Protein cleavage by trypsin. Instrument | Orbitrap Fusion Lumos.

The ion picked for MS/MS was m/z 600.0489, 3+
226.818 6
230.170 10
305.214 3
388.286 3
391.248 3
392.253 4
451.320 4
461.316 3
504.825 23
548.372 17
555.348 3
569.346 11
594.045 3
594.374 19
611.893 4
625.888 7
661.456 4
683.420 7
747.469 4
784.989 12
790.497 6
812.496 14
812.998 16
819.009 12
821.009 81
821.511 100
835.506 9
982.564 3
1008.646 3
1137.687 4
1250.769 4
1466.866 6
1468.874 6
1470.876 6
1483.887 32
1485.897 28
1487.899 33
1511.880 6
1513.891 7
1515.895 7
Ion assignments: 451.32 is y1 +K[+304.2071]; 548.37 is y2 +P; 661.46 is y3 +L; 790.50 is y4 +E; 461.32 is b1 +[+304.2071]-R; 1008.65 is b3 +K[+304.2071]D; 504.83 is b3^2; 1137.69 is b4 +E; 569.35 is b4^2; 1250.77 is b5 +L; 625.89 is b5^2; 594.05 is prec-H2O^3; 594.37 is prec-NH3^3; 305.21 is intact tag
Top hit: [+304.2071]-RK[+304.2071]DELPK[+304.2071] (very strong, 99%)
Modifications: a TMTpro tag on the N-terminus, a TMTpro tag on K2 and a TMTpro tag on K7; Theoretical neutral mass: 1797.1294 Da; Precursor error: -2.5 ppm; Cleavages seen: 5 of 6; Observed mass: 1797.125 Da; Stretches of unproven order: K2-D3